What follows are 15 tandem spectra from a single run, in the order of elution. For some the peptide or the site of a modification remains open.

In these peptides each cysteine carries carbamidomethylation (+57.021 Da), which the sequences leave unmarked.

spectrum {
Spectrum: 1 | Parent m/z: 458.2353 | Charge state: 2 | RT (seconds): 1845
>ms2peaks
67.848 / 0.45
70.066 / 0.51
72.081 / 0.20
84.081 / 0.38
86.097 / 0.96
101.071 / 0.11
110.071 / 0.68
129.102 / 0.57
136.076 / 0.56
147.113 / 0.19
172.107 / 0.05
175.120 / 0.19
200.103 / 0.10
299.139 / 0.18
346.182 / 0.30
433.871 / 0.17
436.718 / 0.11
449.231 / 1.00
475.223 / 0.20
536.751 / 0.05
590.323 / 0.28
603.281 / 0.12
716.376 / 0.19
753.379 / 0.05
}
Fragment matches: 175.120 y1, 346.182 y4, 475.223 y5, 603.281 y6, 716.376 y7, 200.103 b2, 101.071 a1, 172.107 a2, 449.231 prec-H2O^2, 86.097 imm L/I
Candidate: QALQEGGGR
Reliability: secure, 99%
Formula: C36H62N14O14
Measured neutral mass: 914.456 Da
Residues whose order the peaks leave open: Q1-A2

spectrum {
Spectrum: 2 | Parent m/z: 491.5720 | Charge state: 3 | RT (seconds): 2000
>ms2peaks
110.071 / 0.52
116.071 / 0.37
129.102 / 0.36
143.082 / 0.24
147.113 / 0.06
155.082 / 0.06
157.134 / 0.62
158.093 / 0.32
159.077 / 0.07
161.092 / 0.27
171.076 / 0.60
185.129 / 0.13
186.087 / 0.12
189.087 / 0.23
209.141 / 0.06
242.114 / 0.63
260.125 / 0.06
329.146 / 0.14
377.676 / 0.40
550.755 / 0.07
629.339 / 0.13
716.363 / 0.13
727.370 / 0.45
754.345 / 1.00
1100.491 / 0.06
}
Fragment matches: 147.113 y1, 329.146 y6^2, 754.345 y7, 377.676 y7^2, 1100.491 y11, 550.755 y11^2, 189.087 b2, 260.125 b3, 129.102 y1-H2O, 171.076 b2-H2O, 242.114 b3-H2O, 161.092 a2, 155.082 int PG, 157.134 int AI-CO, 159.077 int GT, 185.129 int AI, 110.071 imm H
Candidate: STAISGTTPGDHNSK
Reliability: probable, 90%
Formula: C59H97N19O25
Measured neutral mass: 1471.694 Da
Residues whose order the peaks leave open: S1-T2, S5-T8, G10-S14

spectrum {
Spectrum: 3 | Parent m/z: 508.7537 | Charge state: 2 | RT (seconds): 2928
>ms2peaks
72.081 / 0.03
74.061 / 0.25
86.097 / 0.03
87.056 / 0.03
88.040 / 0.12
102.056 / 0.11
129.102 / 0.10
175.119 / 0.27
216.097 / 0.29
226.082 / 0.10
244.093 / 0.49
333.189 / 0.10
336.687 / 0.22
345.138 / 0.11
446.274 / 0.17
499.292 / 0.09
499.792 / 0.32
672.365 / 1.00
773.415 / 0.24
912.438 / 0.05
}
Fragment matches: 175.119 y1, 333.189 y3, 446.274 y4, 672.365 y6, 336.687 y6^2, 773.415 y7, 244.093 b2, 345.138 b3, 226.082 b2-H2O, 87.056 a1, 216.097 a2, 74.061 imm T, 86.097 imm L/I, 102.056 imm E
Candidate: NETPELASR
Reliability: secure, 99%
Formula: C41H69N13O17
Measured neutral mass: 1015.493 Da
Residues whose order the peaks leave open: N1-E2, P4-E5, A7-S8

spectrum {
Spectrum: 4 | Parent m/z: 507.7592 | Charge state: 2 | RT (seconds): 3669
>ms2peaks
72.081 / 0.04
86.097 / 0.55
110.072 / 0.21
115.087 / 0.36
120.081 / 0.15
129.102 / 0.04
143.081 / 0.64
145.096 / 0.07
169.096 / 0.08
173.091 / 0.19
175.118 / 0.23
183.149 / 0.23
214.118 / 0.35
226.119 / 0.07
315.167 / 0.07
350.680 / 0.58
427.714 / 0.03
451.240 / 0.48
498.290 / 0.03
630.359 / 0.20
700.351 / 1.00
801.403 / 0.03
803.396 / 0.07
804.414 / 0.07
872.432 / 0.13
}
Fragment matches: 175.118 y1, 700.351 y5, 350.680 y5^2, 801.403 y6, 872.432 y7, 143.081 b2, 214.118 b3, 315.167 b4, 427.714 y7-H2O^2, 115.087 a2, 145.096 int AT-CO, 173.091 int AT, 226.119 int PQ
Candidate: AAATPQWNR
Reliability: secure, 99%
Formula: C44H67N15O13
Measured neutral mass: 1013.504 Da
Residues whose order the peaks leave open: P5-N8

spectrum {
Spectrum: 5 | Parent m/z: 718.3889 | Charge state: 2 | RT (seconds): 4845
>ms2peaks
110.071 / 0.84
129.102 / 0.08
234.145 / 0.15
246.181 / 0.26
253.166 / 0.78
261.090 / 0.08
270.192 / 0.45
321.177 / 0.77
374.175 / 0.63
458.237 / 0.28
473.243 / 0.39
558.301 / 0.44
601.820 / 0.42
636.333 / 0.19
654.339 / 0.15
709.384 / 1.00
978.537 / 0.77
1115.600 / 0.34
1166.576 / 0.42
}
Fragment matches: 234.145 y2, 321.177 y3, 458.237 y4, 1166.576 y10, 270.192 b2, 978.537 b8, 1115.600 b9, 558.301 b9^2, 601.820 b10^2, 129.102 y1-H2O, 253.166 b2-NH3, 636.333 b11-H2O^2, 709.384 prec-H2O^2, 110.071 imm H
Candidate: IRPSITYFHSSK
Reliability: probable, 90%
Formula: C66H102N18O18
Measured neutral mass: 1434.763 Da
Residues whose order the peaks leave open: I1-R2, P3-F8, S11-K12

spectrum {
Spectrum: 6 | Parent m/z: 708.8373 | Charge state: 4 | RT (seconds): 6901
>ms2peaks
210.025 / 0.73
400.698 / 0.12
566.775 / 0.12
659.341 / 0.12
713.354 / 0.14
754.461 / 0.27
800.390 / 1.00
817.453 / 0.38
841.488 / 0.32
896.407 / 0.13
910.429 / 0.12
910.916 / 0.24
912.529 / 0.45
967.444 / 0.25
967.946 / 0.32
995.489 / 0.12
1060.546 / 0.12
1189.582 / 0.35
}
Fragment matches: 713.354 y7, 800.390 y8, 400.698 y8^2, 910.429 b15^2, 967.444 b16^2, 995.489 y10-H2O, 967.946 b16^2 isotope
Candidate: LGKINDDARYYMTYDNVSGDHSGIK
Reliability: uncertain, 60%
Not ruled out: anything else (uncertain, 40%)
Measured neutral mass: 2831.320 Da

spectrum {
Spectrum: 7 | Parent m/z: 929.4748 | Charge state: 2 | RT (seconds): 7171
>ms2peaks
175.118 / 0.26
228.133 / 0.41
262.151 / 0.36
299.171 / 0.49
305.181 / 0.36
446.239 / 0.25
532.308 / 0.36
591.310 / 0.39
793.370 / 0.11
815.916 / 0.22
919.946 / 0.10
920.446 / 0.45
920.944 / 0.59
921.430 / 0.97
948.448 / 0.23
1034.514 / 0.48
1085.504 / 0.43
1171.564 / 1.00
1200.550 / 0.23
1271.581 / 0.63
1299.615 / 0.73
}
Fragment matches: 175.118 y1, 591.310 y5, 793.370 y7, 921.430 y8, 1034.514 y9, 1171.564 y10, 1299.615 y11, 815.916 y14^2, 228.133 b2, 299.171 b3, 446.239 b4
Candidate: VQAFIQHLQSDTSVER
Reliability: secure, 99%
Formula: C80H128N24O27
Measured neutral mass: 1856.935 Da
Residues whose order the peaks leave open: V1-Q2, S10-D11, T12-E15

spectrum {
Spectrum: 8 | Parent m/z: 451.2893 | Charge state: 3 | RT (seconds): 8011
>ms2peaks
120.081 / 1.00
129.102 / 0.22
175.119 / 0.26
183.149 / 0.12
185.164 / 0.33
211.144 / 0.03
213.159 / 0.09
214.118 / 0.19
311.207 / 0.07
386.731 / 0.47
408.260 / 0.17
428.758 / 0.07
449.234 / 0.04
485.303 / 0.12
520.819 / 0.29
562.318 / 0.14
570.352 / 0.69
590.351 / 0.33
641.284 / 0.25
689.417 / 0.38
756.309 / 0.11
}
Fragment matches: 175.119 y1, 428.758 y8^2, 485.303 y9^2, 520.819 y10^2, 570.352 y11^2, 213.159 b2, 185.164 a2
Candidate: IVVALGGNALLRR
Reliability: probable, 90%
Formula: C60H110N20O15
Measured neutral mass: 1350.846 Da
Residues whose order the peaks leave open: I1-V2, G6-R12

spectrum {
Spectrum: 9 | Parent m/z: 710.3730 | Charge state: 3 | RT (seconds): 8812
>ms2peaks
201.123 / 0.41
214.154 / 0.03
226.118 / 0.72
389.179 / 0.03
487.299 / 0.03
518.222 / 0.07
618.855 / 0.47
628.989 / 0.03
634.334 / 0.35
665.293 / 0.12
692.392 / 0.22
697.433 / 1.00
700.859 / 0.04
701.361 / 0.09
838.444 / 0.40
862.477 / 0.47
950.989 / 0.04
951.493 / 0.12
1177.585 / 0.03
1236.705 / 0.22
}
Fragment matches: 487.299 y5, 697.433 y7, 1236.705 y12, 618.855 y12^2, 692.392 y13^2, 838.444 y15^2, 950.989 y17^2, 634.334 y17^3, 201.123 a2, 226.118 int PQ, 389.179 int PQY, 518.222 int PQYE, 665.293 int PQYEF
Candidate: DLPQYEFPEANKPIVAAAR
Reliability: probable, 90%
Formula: C97H149N25O29
Measured neutral mass: 2128.097 Da
Residues whose order the peaks leave open: D1-L2, P3-Q4, Y5-E6, P8-K12, P13-I14, V15-R19

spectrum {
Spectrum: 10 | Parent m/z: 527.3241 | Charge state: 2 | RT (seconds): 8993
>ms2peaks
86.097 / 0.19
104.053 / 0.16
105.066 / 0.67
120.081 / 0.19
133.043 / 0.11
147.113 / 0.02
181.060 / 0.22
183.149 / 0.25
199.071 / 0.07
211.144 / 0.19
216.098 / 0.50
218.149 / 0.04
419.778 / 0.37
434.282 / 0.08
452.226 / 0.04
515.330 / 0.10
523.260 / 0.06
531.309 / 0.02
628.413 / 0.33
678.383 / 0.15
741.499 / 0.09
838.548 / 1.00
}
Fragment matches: 515.330 y4, 628.413 y5, 741.499 y6, 838.548 y7, 419.778 y7^2, 216.098 b2, 199.071 b2-NH3, 183.149 int PL-CO, 211.144 int PL, 86.097 imm L/I
Candidate: SQPLLLNLR
Reliability: secure, 99%
Formula: C47H84N14O13
Measured neutral mass: 1052.634 Da
Residues whose order the peaks leave open: S1-Q2, L6-R9
Looks chimeric with: SHAGVASCMFEALAK (3+, m/z 526.92): 147.113 y1, 218.149 y2, 452.226 b5, 523.260 b6, 531.309 y5, 678.383 y6

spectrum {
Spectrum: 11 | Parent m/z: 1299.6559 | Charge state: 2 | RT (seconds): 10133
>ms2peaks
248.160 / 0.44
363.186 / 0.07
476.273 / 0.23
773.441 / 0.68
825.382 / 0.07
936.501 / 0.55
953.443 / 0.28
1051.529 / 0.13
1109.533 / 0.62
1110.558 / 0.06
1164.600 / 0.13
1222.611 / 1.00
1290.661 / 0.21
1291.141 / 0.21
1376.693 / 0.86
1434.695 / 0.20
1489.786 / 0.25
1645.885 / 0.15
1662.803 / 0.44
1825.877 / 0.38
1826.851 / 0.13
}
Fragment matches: 248.160 y2, 363.186 y3, 476.273 y4, 773.441 y7, 936.501 y8, 1051.529 y9, 1164.600 y10, 1376.693 y12, 1489.786 y13, 1645.885 y15, 825.382 b8, 953.443 b9, 1109.533 b11, 1222.611 b12, 1434.695 b14, 1662.803 b16, 1825.877 b17, 1290.661 prec-H2O^2, 1291.141 prec-NH3^2
Candidate: VSGQSTQHQGVLPDIDYPSIIDTK
Reliability: probable, 90%
Formula: C113H180N30O40
Measured neutral mass: 2597.297 Da
Residues whose order the peaks leave open: V1-H8, G10-V11, P13-D14, P18-I20, T23-K24

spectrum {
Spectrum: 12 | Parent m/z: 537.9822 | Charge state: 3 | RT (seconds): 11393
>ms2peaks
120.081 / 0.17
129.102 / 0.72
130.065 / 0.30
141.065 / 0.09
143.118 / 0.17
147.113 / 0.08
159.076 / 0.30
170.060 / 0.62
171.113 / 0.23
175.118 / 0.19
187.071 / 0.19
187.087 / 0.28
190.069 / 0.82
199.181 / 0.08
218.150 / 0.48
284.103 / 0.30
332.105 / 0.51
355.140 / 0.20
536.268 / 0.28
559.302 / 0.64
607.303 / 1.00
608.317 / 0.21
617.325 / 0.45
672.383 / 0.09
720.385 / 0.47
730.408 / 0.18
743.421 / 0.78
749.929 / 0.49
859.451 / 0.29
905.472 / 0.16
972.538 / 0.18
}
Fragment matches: 147.113 y1, 218.150 y2, 617.325 y6, 730.408 y7, 859.451 y8, 972.538 y9, 749.929 y14^2, 171.113 b2, 129.102 y1-H2O, 143.118 a2
Candidate: LGLLDKLELGNLDAK
Reliability: secure, 99%
Formula: C72H126N18O23
Measured neutral mass: 1610.925 Da
Residues whose order the peaks leave open: L3-K6, G10-D13

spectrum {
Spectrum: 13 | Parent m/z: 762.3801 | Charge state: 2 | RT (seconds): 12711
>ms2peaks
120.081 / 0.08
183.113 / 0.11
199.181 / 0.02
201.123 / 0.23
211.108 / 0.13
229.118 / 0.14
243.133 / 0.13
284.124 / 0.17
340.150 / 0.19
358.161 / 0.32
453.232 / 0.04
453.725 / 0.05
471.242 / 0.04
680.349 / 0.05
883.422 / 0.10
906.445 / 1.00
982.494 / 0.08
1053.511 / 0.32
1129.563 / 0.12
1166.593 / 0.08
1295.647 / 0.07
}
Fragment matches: 680.349 y5, 906.445 y7, 453.725 y7^2, 1053.511 y8, 1166.593 y9, 1295.647 y10, 229.118 b2, 358.161 b3, 471.242 b4, 211.108 b2-H2O, 340.150 b3-H2O, 453.232 b4-H2O, 201.123 a2, 243.133 int EL, 120.081 imm F
Candidate: EVELFPEWYVGR
Reliability: probable, 90%
Formula: C73H102N16O20
Measured neutral mass: 1522.746 Da
Residues whose order the peaks leave open: E1-V2, P6-E7, W8-R12

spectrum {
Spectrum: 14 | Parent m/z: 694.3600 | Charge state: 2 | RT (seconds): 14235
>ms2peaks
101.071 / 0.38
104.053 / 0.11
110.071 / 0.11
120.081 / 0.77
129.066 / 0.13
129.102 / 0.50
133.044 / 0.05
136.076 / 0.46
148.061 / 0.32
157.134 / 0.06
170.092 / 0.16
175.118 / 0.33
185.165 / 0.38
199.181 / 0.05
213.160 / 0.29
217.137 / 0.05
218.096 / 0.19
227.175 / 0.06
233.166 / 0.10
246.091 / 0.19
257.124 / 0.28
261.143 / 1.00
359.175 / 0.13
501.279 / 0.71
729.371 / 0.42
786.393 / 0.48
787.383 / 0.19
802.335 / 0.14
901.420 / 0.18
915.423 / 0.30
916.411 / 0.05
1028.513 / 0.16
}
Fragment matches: 148.061 y1, 261.143 y2, 129.066 b2, 257.124 b3, 802.335 b8, 915.423 b9, 1028.513 b10, 101.071 a2, 104.053 imm M
Candidate: GAQVEMDAILVIE
Reliability: secure, 99%
Formula: C60H102N14O21S
Measured neutral mass: 1386.705 Da
Residues whose order the peaks leave open: G1-A2, V4-A8

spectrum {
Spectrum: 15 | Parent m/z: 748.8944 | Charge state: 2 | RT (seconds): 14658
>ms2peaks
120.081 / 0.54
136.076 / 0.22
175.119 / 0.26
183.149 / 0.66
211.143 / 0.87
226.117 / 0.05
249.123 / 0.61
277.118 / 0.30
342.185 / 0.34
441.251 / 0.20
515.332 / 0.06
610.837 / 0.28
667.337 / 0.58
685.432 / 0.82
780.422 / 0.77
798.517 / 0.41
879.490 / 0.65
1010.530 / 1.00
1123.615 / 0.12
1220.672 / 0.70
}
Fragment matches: 175.119 y1, 667.337 y5, 780.422 y6, 879.490 y7, 1010.530 y8, 1123.615 y9, 1220.672 y10, 610.837 y10^2, 277.118 b2, 249.123 a2, 183.149 int PL-CO, 211.143 int PL, 342.185 int PLM, 441.251 int PLMV, 120.081 imm F, 136.076 imm Y
Candidate: FEPLMVLYLTDR
Reliability: secure, 99%
Formula: C70H109N15O19S
Measured neutral mass: 1495.774 Da
Residues whose order the peaks leave open: F1-E2, Y8-D11

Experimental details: Organism of origin: Pseudomonas putida KT2440. Experimental condition: strain: PaW85 (KT2440 isogenic); material: whole cells; genotype: wild type; medium: M9 glucose + casamino acids; time: mid-log phase. The enzyme used for digestion was trypsin. Instrument for these spectra: LTQ Orbitrap XL.